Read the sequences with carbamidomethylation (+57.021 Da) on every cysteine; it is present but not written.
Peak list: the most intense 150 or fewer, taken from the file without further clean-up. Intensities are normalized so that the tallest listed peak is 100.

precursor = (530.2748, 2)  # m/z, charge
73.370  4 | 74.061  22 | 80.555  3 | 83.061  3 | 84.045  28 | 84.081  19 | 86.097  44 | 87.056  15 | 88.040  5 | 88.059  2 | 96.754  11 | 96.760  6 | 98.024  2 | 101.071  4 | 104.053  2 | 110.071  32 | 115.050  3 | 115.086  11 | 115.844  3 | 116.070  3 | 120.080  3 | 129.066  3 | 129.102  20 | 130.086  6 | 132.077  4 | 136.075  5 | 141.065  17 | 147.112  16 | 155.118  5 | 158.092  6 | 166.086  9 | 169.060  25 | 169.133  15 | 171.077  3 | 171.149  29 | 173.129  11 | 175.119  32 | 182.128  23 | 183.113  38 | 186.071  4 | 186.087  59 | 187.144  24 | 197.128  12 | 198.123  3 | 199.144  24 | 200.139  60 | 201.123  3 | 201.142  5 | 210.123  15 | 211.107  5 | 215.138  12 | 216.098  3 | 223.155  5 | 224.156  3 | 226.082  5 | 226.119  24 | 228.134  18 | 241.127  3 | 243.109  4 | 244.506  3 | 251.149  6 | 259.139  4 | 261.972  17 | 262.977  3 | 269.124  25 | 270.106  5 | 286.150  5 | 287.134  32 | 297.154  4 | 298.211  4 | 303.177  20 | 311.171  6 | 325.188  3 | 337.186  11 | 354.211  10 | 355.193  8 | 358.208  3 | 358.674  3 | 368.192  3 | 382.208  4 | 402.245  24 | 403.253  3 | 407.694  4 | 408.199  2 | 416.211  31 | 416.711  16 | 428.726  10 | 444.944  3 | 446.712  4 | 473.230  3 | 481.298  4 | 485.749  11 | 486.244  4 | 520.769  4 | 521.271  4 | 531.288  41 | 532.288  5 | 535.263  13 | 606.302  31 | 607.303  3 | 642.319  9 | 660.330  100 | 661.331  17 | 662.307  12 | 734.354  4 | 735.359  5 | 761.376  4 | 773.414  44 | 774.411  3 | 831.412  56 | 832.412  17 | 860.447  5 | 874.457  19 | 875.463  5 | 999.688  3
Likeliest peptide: ANTLEEVQR (firm, 99%)
Modified residues: none
Elemental formula: C43H74N14O17
Precursor mass error: -0.6 ppm
Matched intensity: 39%
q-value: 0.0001
Protein: U2A'/phosphoprotein 32 family A C-terminal domain-containing protein (TRIADDRAFT_28604, B3S3U5)
Residues: 209-217
Observed mass: 1058.535 Da
Peak assignments: 74.061: immonium T, 84.045: immonium E-H2O, 86.097: immonium L/I, 87.056: immonium N, 88.059: immonium N isotope, 101.071: immonium Q, 158.092: a2, 169.060: b2-NH3, 175.119: y1, 186.087: b2, 259.139: a3, 269.124: b3-H2O, 270.106: b3-NH3, 286.150: y2-NH3, 287.134: b3, 303.177: y2, 382.208: b4-H2O, 402.245: y3, 403.253: y3 isotope, 428.726: y7-H2O^2, 485.749: y8-H2O^2, 486.244: y8-NH3^2, 642.319: y5-H2O, 660.330: y5, 661.331: y5 isotope, 773.414: y6, 774.411: y6 isotope, 874.457: y7, 875.463: y7 isotope

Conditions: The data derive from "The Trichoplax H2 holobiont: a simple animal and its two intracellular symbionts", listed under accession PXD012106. The origin of the sample is Trichoplax sp. H2. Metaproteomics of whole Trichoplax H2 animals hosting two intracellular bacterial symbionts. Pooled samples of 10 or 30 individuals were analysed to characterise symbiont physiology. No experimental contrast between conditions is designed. Conditions of this sample: material: whole animals. For digestion, trypsin was used. The mass spectrometer used was Q Exactive, with HCD as the fragmentation method.